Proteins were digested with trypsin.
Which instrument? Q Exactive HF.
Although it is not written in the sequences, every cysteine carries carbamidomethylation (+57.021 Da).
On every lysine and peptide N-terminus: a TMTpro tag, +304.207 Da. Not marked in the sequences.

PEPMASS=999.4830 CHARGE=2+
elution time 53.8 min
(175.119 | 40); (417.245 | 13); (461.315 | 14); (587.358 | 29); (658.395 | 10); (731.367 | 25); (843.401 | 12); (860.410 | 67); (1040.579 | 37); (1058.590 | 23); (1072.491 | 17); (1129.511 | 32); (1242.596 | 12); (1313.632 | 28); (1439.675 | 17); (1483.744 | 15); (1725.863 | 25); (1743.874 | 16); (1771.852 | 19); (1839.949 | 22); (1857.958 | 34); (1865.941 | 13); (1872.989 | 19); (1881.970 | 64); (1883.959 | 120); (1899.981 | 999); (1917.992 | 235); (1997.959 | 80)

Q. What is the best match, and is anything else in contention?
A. RGS(ph)ALGPDEAGGELER
ID confidence: confident, 99%

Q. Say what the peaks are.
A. 1997.959 = prec | 860.410 = y8 | 175.119 = y1 | 1040.579 = b8-H3PO4 | 1129.511 = y11 | 587.358 = b3-H3PO4 | 1313.632 = y13 | 1725.863 = b15-H3PO4 | 731.367 = y7 | 1439.675 = y15-H3PO4 | 1072.491 = y10 | 1483.744 = b13-H3PO4 | 461.315 = b1 | 417.245 = y3 | 1242.596 = y12 | 658.395 = b4-H3PO4

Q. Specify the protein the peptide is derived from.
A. RCG54528 (rCG_54528, A6JB13), residues 15 to 30; the same sequence is also encoded elsewhere (other genes: 1).